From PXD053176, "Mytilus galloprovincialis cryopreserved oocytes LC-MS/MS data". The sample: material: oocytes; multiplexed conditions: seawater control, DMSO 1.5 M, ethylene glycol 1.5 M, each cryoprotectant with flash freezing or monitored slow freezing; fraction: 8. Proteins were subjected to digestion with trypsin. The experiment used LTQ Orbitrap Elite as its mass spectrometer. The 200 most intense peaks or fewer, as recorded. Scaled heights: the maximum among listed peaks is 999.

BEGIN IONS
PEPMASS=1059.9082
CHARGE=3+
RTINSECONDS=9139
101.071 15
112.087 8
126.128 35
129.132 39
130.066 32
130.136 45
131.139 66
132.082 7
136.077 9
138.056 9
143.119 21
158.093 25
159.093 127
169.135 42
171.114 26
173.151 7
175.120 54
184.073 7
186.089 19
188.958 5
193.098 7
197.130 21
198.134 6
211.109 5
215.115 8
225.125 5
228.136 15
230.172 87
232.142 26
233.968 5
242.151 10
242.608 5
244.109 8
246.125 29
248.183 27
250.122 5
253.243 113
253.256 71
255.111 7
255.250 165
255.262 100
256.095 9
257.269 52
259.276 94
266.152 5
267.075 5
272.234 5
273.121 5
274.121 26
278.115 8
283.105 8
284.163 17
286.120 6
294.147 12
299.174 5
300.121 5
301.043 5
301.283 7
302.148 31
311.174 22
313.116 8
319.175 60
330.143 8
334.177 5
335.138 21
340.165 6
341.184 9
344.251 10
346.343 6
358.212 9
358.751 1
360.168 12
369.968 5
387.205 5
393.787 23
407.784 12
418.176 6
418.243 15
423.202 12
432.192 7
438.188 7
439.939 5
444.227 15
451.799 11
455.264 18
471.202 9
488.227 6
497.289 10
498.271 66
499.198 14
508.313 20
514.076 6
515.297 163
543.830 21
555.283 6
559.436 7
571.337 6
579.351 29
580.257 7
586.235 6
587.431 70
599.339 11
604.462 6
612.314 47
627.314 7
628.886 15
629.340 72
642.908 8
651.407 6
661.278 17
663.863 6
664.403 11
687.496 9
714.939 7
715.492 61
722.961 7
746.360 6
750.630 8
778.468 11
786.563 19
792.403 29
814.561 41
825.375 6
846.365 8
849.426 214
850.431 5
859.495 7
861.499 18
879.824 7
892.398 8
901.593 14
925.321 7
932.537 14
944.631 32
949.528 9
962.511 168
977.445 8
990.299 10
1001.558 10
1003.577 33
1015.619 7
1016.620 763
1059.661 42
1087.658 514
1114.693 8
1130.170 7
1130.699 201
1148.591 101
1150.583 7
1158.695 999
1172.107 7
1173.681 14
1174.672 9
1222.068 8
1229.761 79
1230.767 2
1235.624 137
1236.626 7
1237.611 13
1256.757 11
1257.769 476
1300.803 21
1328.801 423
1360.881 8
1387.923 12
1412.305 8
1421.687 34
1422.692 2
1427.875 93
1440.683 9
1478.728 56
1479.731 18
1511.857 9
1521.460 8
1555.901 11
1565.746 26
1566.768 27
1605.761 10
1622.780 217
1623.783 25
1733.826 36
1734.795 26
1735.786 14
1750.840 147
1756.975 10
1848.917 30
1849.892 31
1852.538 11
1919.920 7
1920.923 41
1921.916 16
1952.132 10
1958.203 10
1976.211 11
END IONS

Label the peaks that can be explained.
* 1158.695 = b7
* 1016.620 = b5
* 1087.658 = b6
* 1257.769 = b8
* 1328.801 = b9
* 1622.780 = y15
* 849.426 = y8
* 1130.699 = a7
* 962.511 = y9
* 515.297 = y5
* 1750.840 = y16
* 1235.624 = y11
* 159.093 = imm. W
* 1148.591 = y10
* 1427.875 = b10
* 230.172 = intact tag
* 1229.761 = a8
* 629.340 = y6
* 587.431 = b1
* 131.139 = tag reporter
* 498.271 = y5-17
* 715.492 = b2
* 319.175 = y3
* 1478.728 = y13
* 175.120 = y1
* 612.314 = y6-17
* 130.136 = tag reporter
* 1059.661 = a6
* 169.135 = int(PV-28)
* 814.561 = b3
* 129.132 = tag reporter
* 1733.826 = y16-17
* 126.128 = tag reporter
* 302.148 = y3-17
* 246.125 = int(WS-28)
* 792.403 = y7
* 171.114 = int(AV)
* 274.121 = int(WS)
* 232.142 = y2
* 1565.746 = y14
* 1623.783 = y15 13C
* 158.093 = y1-17
* 311.174 = int(NPV)
* 335.138 = int(GYN)
* 1300.803 = a9
* 197.130 = int(PV)
* 143.119 = int(AV-28)
* 786.563 = a3
* 186.089 = int(QG)
* 1479.731 = y13 13C
* 284.163 = int(PVS)
* 444.227 = int(SWLG)
* 418.243 = y4
* 101.071 = imm. Q
* 228.136 = int(QV)
* 901.593 = b4
* 407.784 = b3^2
* 778.468 = b11^2
* 1605.761 = y15-17
* 242.151 = int(AAV)
* 497.289 = y5-18
* 341.184 = int(PVSG)
* 687.496 = a2
* 136.077 = imm. Y
* 330.143 = int(QGSG)
* 215.115 = y2-17
* 278.115 = int(YN)
* 112.087 = imm. R-17
* 244.109 = int(GW)
* 255.111 = int(QGS-18)
* 432.192 = int(GYNP)
* 559.436 = a1
* 1236.626 = y11 13C
* 571.337 = b7-17^2
* 198.134 = int(PV) 13C
* 418.176 = int(SGWS)
* 334.177 = int(LGY)
* 250.122 = int(YN-28)
* 266.152 = int(PVS-18)
* 387.205 = int(SWL)
* 850.431 = y8 13C
* 299.174 = int(AVQ)
* 273.121 = int(QGS)
* 1230.767 = a8 13C

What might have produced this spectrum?
- [+229.1629]-K[+229.1629]QVSDAAVAVQGSGWSWLGYNPVSGR - very strong

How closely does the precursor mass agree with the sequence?
m/z calculated: 1059.8997. Resulting error: +8.0 ppm.